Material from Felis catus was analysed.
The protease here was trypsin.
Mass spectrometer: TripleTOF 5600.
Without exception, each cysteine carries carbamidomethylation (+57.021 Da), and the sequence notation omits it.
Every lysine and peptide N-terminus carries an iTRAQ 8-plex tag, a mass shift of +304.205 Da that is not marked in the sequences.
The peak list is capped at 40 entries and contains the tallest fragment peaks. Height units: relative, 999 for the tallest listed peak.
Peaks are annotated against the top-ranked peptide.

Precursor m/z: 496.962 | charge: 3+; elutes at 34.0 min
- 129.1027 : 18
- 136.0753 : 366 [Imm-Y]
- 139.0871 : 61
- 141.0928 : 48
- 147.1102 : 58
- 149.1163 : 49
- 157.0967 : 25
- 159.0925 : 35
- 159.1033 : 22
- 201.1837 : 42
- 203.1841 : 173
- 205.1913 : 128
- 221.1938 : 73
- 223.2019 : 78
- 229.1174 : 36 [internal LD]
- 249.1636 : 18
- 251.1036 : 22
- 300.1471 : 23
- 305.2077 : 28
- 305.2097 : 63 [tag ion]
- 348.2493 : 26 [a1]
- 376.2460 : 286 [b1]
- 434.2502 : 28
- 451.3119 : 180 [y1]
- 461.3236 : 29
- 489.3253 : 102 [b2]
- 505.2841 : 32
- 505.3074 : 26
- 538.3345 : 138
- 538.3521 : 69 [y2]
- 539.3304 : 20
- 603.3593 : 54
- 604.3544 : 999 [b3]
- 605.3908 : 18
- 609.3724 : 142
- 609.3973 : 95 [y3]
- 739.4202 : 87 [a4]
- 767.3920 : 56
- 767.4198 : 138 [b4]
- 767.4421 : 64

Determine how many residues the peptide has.
Peptide length = 8 residues.

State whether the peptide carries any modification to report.
No reportable modification.

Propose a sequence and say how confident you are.
1. ALDYIASK, secure

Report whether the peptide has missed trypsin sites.
No site was missed.

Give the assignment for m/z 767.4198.
For m/z 767.4198, the assignment is b4: the first 4 residues (ALDY), charge 1+.

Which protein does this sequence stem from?
Actinin alpha 2 (ACTN2, A0ABI7XGL5), residues 103 to 110.